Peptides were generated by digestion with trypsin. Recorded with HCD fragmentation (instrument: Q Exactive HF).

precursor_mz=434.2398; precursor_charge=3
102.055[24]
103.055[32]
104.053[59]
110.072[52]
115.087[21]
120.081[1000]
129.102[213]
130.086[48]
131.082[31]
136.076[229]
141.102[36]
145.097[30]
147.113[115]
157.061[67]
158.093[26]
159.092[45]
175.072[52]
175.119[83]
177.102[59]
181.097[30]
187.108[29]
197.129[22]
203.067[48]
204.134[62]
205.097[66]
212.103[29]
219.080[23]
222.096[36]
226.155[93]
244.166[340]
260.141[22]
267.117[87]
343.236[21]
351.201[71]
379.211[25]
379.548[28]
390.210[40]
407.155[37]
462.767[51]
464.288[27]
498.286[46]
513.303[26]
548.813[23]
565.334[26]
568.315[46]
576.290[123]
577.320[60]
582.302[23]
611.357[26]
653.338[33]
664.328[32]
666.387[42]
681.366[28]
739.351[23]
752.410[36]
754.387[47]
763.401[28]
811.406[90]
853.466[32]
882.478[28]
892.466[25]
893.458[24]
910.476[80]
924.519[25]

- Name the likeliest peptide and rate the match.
  FGTAAQRPEVPK (near certain)

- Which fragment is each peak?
  147.113  y1 +K
244.166  y2 +P
343.236  y3 +V
924.519  y8
462.767  y8^2+
498.286  y9^2+ +A
548.813  y10^2+ +T
577.320  y11^2+ +G
205.097  b2 +FG
129.102  y1-H2O
130.086  y1-NH3
226.155  y2-H2O
568.315  y11-H2O^2+
177.102  a2
197.129  internal-VP
102.055  Imm-E
120.081  Imm-F

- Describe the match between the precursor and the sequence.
  Taking 434.2385 as the calculated m/z, the error equals +3.1 ppm.

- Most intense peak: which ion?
  m/z 120.081 represents Imm-F, namely the immonium ion of phenylalanine.